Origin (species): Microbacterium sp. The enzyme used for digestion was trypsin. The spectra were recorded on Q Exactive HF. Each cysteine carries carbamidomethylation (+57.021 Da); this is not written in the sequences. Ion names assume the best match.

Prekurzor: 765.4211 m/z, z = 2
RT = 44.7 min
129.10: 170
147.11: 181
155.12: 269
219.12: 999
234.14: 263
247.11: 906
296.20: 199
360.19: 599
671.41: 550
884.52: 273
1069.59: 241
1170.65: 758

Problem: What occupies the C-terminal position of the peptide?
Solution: Lysine (K)

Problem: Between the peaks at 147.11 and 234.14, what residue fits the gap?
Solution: Here the gap is 87.03, a match for serine (S) with its residue mass of 87.03.

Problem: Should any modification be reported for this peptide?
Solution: Yes, specifically oxidation on M1.

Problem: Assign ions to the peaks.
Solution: {"147.11": "y1", "234.14": "y2", "671.41": "y6", "884.52": "y8", "1069.59": "y10", "1170.65": "y11", "247.11": "b2", "360.19": "b3", "129.10": "y1-H2O", "296.20": "b3-CH4SO", "219.12": "a2"}

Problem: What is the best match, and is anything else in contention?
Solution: M(+15.99)VLTGQVNPQLVSK (firm)